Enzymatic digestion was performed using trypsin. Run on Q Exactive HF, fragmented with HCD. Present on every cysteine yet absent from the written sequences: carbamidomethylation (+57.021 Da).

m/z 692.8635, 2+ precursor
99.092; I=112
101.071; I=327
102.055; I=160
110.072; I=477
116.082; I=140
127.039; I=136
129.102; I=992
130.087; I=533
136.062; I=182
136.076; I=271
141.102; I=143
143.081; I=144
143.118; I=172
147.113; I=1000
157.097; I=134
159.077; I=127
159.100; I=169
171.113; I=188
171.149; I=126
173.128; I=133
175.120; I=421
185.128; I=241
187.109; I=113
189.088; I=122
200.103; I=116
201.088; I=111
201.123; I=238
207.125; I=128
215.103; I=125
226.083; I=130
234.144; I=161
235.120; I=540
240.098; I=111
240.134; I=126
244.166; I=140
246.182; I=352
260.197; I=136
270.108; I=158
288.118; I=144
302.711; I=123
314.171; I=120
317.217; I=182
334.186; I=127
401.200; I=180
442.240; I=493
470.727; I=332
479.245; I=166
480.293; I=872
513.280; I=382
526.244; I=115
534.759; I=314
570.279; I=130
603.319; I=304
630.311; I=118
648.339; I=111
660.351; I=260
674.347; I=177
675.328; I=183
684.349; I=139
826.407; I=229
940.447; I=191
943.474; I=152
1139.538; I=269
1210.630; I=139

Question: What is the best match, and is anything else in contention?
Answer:
- RAVDAPTDNQAVK, probability 0.99

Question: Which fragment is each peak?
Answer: 147.113 is y1 +K; 246.182 is y2 +V; 317.217 is y3 +A; 674.347 is y6 +DNQ; 943.474 is y9 +APT; 442.240 is b4; 513.280 is b5 +A; 826.407 is b8 +PTD; 940.447 is b9 +N; 470.727 is b9++; 534.759 is b10++ +Q; 1139.538 is b11 +A; 570.279 is b11++; 129.102 is y1-H2O; 130.087 is y1-NH3; 526.244 is b10-NH3++; 684.349 is precursor-NH3++; 101.071 is Imm-Q